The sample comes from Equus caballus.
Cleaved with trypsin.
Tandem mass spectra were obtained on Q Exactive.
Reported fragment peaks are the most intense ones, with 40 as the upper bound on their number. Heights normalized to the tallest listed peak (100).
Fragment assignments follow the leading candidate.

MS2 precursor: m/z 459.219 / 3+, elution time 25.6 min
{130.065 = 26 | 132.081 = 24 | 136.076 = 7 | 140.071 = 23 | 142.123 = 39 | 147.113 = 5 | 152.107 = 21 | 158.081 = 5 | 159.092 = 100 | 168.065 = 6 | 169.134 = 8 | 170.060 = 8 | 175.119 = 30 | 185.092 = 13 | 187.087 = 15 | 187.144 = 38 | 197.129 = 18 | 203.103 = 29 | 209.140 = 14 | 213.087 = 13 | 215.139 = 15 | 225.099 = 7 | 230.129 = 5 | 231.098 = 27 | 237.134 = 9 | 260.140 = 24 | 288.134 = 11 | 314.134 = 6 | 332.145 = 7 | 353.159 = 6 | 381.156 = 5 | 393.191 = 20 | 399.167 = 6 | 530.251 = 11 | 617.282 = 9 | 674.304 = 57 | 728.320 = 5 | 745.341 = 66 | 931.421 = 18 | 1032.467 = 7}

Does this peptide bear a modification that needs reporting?
Negative.

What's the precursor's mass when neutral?
From (m/z − 1.00728) × 3 we get 1374.635 Da.

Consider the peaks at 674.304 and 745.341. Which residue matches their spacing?
A difference of 71.037 is observed; it matches alanine (A), residue mass 71.037.

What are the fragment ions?
y1 +R 175.119 | y3 +SM 393.191 | y4 +H 530.251 | y5 +S 617.282 | y6 +G 674.304 | y7 +A 745.341 | y8 +W 931.421 | y9 +T 1032.467 | b2 +LT 215.139 | y7-NH3 728.320 | b2-H2O 197.129 | a2 187.144 | int(TE-CO) 203.103 | int(TE-H2O) 213.087 | int(SH) 225.099 | int(TE) 231.098 | int(TW-CO) 260.140 | int(TW) 288.134 | int(TET-H2O) 314.134 | int(TET) 332.145 | int(AGSH) 353.159 | imm W 159.092

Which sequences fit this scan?
LTETWAGSHSMR
Match confidence: 0.99

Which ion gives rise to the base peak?
The signal at m/z 159.092 corresponds to imm W, namely the immonium ion of tryptophan.